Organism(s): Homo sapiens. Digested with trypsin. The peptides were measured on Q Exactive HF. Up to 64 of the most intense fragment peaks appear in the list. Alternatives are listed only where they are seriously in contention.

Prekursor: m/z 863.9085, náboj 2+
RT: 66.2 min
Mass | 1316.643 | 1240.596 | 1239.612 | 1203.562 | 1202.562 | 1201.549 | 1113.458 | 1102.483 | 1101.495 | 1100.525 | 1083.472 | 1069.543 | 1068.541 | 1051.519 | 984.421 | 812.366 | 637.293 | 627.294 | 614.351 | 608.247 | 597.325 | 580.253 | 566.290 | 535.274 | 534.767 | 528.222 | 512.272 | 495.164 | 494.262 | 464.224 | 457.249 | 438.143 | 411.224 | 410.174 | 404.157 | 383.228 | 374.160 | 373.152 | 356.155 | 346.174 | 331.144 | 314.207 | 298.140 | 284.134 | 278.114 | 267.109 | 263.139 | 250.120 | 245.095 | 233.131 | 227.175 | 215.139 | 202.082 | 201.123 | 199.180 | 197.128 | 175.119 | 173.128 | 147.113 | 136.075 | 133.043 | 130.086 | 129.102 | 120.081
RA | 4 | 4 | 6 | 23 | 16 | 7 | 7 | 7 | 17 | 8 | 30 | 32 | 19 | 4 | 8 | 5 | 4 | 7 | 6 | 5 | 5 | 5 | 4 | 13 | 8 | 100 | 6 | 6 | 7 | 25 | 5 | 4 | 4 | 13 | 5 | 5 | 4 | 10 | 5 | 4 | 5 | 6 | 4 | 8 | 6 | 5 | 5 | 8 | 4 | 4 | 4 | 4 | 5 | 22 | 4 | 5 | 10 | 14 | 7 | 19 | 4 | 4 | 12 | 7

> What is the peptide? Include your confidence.
1. SLLSNVEGDNAVPM[Oxidation]QH [95%]

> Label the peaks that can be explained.
173.128 is a2 | 201.123 is b2 | 267.109 is y2-NH3 | 284.134 is y2 | 314.207 is b3 | 373.152 is int PM[Oxidation]Q | 383.228 is b4-H2O | 464.224 is y4-CH4SO | 528.222 is y4 | 597.325 is b6-NH3 | 614.351 is b6 | 627.294 is y5 | 812.366 is y7 | 984.421 is y9 | 1100.525 is b11 | 1113.458 is y10

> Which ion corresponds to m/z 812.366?
Ion: y7. m/z: 812.366. Corresponds to the last 7 residues (NAVPMQH), charge 1+.